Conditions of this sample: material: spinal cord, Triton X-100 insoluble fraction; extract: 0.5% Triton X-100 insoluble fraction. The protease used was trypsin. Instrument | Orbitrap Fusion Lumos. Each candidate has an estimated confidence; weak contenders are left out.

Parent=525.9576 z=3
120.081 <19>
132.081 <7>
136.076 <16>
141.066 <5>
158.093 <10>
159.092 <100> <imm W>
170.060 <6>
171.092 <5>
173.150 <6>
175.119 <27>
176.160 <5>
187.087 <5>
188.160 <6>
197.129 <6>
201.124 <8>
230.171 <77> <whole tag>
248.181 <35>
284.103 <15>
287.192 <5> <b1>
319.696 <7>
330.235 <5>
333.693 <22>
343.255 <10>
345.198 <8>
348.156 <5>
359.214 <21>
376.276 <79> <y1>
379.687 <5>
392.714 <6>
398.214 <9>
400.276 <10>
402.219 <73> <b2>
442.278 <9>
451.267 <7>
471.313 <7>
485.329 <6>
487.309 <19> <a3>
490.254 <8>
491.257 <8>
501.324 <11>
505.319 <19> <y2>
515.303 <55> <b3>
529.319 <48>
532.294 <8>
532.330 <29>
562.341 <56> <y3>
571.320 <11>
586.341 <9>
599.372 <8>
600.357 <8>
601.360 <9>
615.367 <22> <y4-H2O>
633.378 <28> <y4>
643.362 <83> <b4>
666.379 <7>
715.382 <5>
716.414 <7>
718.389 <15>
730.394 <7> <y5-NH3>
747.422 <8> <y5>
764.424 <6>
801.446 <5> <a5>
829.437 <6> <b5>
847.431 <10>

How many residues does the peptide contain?
The peptide is 10 residues long.

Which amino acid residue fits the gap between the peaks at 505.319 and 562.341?
The gap comes to 57.022. The residue that fits is glycine (G), residue mass 57.021.

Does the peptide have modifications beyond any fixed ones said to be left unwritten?
Yes, the peptide is modified: a TMT 6/10/11-plex tag on the N-terminus and a TMT 6/10/11-plex tag on K10.

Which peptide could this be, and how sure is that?
(+229.16)-GDLQWNAGEK(+229.16) - 99%

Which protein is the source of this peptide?
Clathrin coat assembly protein AP180 (Snap91, Q61548), residues 776 to 785.